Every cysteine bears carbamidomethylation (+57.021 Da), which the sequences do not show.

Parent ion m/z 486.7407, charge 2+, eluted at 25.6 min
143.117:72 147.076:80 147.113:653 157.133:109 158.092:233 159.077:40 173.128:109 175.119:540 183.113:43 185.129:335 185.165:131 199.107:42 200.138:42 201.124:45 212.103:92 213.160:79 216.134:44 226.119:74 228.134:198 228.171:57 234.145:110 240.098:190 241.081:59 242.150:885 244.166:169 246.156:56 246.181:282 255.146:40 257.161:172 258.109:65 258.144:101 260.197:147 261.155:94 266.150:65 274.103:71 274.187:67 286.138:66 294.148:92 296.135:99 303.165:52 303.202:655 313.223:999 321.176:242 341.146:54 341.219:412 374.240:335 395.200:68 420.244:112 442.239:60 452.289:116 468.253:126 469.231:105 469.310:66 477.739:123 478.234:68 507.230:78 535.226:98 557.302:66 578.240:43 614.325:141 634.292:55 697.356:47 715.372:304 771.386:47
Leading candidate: EQTGHVSSK [0.99]
Calculated monoisotopic mass: 971.4672 Da | Mass error: -0.4 ppm | Matched intensity: 25% | Bonds covered: 7 of 8 | Protein: IQ motif containing GTPase activating protein 2 (Iqgap2, A0A8I6AM38) | Taxon: Rattus norvegicus | Neutral mass: 971.467 Da | Residues the ladder does not order: E1-Q2
Annotation: y1 147.113, y2 234.145, y3 321.176, y4 420.244, y5 557.302, y6 614.325, y7 715.372, b2 258.109, y2-H2O 216.134, y3-H2O 303.165, y7-H2O 697.356, b2-H2O 240.098, b2-NH3 241.081, b3-H2O 341.146, b5-H2O 535.226, b6-H2O 634.292, precursor-H2O++ 477.739, int. TGH 296.135, int. TGHV 395.200

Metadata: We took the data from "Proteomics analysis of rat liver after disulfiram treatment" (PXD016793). organism=Rattus norvegicus. Experimental condition: strain: Sprague-Dawley; material: liver; treatment: none (standard diet alone); dose: 0 mg/kg body weight; medium: standard diet; time: 12 weeks. The sample was digested using trypsin. Fragment spectra were generated by HCD and measured on Q Exactive.